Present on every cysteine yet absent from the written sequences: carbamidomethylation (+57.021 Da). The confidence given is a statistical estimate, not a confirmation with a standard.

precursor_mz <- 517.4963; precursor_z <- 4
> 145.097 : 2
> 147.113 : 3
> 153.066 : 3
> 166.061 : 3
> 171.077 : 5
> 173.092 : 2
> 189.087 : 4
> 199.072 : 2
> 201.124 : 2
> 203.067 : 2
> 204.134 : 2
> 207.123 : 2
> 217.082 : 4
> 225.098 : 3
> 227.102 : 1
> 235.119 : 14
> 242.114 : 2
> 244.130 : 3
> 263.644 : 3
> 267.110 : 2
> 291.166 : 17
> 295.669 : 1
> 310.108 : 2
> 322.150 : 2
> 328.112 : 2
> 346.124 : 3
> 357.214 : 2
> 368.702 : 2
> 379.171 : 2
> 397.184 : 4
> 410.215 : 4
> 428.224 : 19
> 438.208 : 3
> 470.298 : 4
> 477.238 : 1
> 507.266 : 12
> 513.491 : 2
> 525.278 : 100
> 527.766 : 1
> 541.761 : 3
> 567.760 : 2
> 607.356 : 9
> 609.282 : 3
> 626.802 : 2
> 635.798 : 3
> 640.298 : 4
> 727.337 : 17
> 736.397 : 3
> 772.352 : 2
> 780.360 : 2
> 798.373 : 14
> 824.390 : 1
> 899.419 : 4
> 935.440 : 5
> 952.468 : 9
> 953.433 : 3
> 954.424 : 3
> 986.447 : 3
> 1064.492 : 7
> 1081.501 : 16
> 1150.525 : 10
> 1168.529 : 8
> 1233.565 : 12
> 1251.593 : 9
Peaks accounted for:
147.113,y1
204.134,y2
291.166,y3
428.224,y4
525.278,y5
640.298,y6
727.337,y7
798.373,y8
899.419,y9
986.447,y10
244.130,b2
357.214,b3
470.298,b4
607.356,b5
736.397,b6
368.702,b6++
952.468,b8
410.215,y4-H2O
507.266,y5-H2O
780.360,y8-H2O
227.102,b2-NH3
295.669,b5-NH3++
935.440,b8-NH3
1064.492,b9-NH3
1150.525,b10-H2O
1251.593,b11-H2O
145.097,internal TA-CO
171.077,internal ST-H2O
173.092,internal TA
189.087,internal ST
199.072,internal ES-H2O
203.067,internal SD
207.123,internal PH-CO
217.082,internal ES
225.098,internal HS
235.119,internal PH
267.110,internal HE
322.150,internal PHS
328.112,internal ESE-H2O
346.124,internal ESE
379.171,internal PHSG
Interpretation: KDILHESEESTASDPHSGK, 99%
Mods: none
Theoretical neutral mass: 2065.9552 Da
Intensity explained: 79%
Cleavages seen: 16 of 18
Species: Sordaria macrospora
Precursor neutral mass: 2065.956 Da
Order not shown by the fragments: K1-D2, S7-E8

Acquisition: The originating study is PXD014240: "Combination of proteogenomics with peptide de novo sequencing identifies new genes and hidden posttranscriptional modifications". Sample origin: Sordaria macrospora. Recorded for this sample: strain: R19027 (wild type); genotype: wild type; genome: PRJNA391581; material: mycelium; time: 7 days; medium: BMM liquid medium; method: trypsin digestion, pH 8. For digestion, trypsin was used.